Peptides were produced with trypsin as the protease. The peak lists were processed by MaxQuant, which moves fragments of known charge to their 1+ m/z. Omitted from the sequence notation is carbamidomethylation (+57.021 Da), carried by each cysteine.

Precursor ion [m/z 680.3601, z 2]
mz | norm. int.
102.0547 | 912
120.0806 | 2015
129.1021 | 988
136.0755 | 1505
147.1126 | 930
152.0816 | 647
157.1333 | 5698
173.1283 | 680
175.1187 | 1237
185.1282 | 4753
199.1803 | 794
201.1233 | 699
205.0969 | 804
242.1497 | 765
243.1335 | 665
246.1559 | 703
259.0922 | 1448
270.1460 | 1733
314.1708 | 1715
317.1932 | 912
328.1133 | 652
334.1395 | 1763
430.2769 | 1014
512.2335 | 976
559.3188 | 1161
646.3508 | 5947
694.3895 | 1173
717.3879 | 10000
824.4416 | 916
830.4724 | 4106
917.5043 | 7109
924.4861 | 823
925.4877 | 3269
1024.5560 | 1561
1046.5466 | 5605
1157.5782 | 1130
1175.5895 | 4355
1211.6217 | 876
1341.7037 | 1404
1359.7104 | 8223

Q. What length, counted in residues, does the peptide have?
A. The peptide has 13 residues.

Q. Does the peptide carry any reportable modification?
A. Affirmative: deamidation on Q3.

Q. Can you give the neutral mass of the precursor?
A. Subtract 1.00728 from the m/z and multiply the result by 2: 1358.706 Da.

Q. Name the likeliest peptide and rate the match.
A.
- ALQ(deam)ESLASELAAR, firm

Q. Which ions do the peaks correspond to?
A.
* 717.3879 = y7
* 1359.7104 = p
* 917.5043 = y9
* 646.3508 = y6
* 157.1333 = a2
* 1046.5466 = y10
* 185.1282 = b2
* 1175.5895 = y11
* 830.4724 = y8
* 314.1708 = b3
* 259.0922 = int(Q(deam)E)
* 175.1187 = y1
* 559.3188 = y5
* 1157.5782 = y11-H2O
* 430.2769 = y4
* 512.2335 = b5-H2O
* 102.0547 = E immonium
* 317.1932 = y3
* 246.1559 = y2
* 201.1233 = int(SL)
* 173.1283 = int(SL-CO)
* 243.1335 = int(LQ(deam))

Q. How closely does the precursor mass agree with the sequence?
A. From the calculated m/z, 680.3594, an error of +1.1 ppm follows.